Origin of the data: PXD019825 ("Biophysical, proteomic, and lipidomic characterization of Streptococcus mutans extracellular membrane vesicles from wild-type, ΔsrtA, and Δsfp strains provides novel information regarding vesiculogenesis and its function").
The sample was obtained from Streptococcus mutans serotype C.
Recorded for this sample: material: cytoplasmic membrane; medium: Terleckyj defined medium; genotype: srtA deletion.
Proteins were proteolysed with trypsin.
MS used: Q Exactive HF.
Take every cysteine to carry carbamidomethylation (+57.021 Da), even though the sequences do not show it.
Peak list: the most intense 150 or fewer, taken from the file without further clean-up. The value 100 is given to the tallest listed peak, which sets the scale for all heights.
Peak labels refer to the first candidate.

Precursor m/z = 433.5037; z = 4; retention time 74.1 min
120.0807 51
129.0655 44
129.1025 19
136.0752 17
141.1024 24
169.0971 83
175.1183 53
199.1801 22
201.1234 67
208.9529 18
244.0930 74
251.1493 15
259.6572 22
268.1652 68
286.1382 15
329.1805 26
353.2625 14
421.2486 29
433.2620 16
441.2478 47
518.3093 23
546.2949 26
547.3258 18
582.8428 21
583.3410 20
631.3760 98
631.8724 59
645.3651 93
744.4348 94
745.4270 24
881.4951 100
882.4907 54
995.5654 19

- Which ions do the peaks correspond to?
  175.1183 is y1 | 546.2949 is y4 | 645.3651 is y5 | 744.4348 is y6 | 881.4951 is y7 | 441.2478 is y7²⁺ | 547.3258 is y9²⁺ | 582.8428 is y10²⁺ | 631.3760 is y11²⁺ | 421.2486 is y11³⁺ | 129.0655 is b2 | 244.0930 is b3 | 141.1024 is int(PA-CO) | 169.0971 is int(PA) | 251.1493 is int(LH) | 268.1652 is int(PAV) | 286.1382 is int(GDI) | 518.3093 is int(PAVLH) | 583.3410 is y10²⁺ isotope | 631.8724 is y11²⁺ isotope | 882.4907 is y7 isotope

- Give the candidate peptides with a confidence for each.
  AGDIIPAVLHVVENKR
Assignment confidence: firm, 99%

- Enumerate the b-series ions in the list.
  b2 and b3.